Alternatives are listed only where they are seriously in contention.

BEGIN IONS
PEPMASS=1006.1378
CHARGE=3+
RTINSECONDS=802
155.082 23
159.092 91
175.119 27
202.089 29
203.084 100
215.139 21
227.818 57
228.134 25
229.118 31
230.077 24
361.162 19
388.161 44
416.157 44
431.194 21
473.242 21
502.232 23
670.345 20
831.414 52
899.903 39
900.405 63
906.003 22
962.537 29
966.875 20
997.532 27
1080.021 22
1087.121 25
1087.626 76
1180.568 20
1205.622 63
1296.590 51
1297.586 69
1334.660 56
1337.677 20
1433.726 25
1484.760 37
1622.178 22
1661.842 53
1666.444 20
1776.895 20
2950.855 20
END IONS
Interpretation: DGGWIESIGYYNPMVEPEVVKFDSER [90%]
Molecular formula: C136H198N32O44S
Calculated monoisotopic mass: 3015.3960 Da
Precursor mass error: -1.5 ppm
Share of listed intensity explained: 29%
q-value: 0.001
Species: Campylobacter jejuni
Stretches of unproven order: D1-G3, I5-N12, P13-M14, P17-E25
Fragment annotation: 175.119 is y1 | 1205.622 is y10 | 1334.660 is y11 | 1433.726 is y12 | 831.414 is y14++ | 230.077 is b3 | 416.157 is b4 | 388.161 is a4 | 159.092 is imm. W

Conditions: The biological source of the sample is Campylobacter jejuni. Enzymatic digestion was performed using trypsin. Measurements were performed with Orbitrap Exploris 240 as the instrument.